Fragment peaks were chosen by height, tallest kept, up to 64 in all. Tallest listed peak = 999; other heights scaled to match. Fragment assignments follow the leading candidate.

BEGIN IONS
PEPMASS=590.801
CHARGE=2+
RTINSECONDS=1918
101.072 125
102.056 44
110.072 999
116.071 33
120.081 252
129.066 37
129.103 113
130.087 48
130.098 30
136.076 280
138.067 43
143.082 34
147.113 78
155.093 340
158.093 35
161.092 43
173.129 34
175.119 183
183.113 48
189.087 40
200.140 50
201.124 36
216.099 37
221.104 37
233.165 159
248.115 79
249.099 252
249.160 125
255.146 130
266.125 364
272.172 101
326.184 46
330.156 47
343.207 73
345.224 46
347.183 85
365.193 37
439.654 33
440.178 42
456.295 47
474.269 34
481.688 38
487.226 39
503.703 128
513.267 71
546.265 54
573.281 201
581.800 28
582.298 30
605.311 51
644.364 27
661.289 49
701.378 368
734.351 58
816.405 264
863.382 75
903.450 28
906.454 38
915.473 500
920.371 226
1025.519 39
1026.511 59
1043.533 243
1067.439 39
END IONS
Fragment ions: [(101.072, "imm. Q"), (110.072, "imm. H"), (158.093, "y1-NH3"), (175.119, "y1"), (248.115, "b2-H2O"), (249.099, "b2-NH3"), (255.146, "y2-NH3"), (266.125, "b2"), (272.172, "y2"), (326.184, "y3-NH3"), (343.207, "y3"), (347.183, "b3-H2O"), (365.193, "b3"), (456.295, "y4"), (513.267, "y10-H2O^2+"), (581.800, "precursor-H2O^2+"), (582.298, "precursor-H2O^2+ iso1"), (701.378, "y7"), (816.405, "y8"), (915.473, "y9"), (1025.519, "y10-H2O"), (1026.511, "y10-NH3"), (1043.533, "y10")]
ID: HQVDGGMIAPR
Match confidence: 99%
Elemental formula: C49H81N17O15S
Monoisotopic mass: 1179.5819 Da
Matched intensity: 57%
Bond coverage: 8 of 10
From protein: Zinc finger protein indra (indra, Q8IRH5)
Protein positions: 567-577
Precursor neutral mass: 1179.587 Da
Termini: one end was not made by the enzyme

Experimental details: Sample source (organism): Drosophila melanogaster. enzyme=trypsin. Measured on Q Exactive (HCD).